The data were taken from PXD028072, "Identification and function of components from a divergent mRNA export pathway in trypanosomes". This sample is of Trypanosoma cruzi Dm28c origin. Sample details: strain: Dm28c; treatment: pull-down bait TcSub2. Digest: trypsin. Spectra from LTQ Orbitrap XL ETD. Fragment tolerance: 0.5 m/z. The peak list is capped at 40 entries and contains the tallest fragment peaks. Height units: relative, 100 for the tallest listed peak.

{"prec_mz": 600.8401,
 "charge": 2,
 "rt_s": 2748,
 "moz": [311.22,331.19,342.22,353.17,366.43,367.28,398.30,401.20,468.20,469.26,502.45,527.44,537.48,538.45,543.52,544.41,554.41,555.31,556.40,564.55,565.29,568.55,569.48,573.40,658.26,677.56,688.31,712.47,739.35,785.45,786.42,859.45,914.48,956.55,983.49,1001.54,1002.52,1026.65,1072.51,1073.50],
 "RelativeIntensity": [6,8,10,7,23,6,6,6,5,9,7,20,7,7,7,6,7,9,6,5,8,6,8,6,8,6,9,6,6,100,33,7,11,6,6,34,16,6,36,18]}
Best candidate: KASEPWTLLR
ID confidence: confident, 99%
Could also be: nothing close
Molecular formula: C55H89N15O15
Theoretical neutral mass: 1199.6663 Da
Explained intensity: 57%
Bonds covered: 8 of 9
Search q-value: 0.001
Protein match: Uncharacterized protein (TCDM_08541, V5BGQ4)
Position in protein: 171-180
Protein's organism: Trypanosoma cruzi
Measured neutral mass: 1199.666 Da
Order not shown by the fragments: none
Fragment annotation: 398.30 [b4-18]; 401.20 [y3]; 502.45 [y4]; 688.31 [y5]; 785.45 [y6]; 786.42 [y6 M+1]; 914.48 [y7]; 983.49 [y8-18]; 1001.54 [y8]; 1002.52 [y8 M+1]; 1026.65 [b9]; 1072.51 [y9]; 1073.50 [y9 M+1]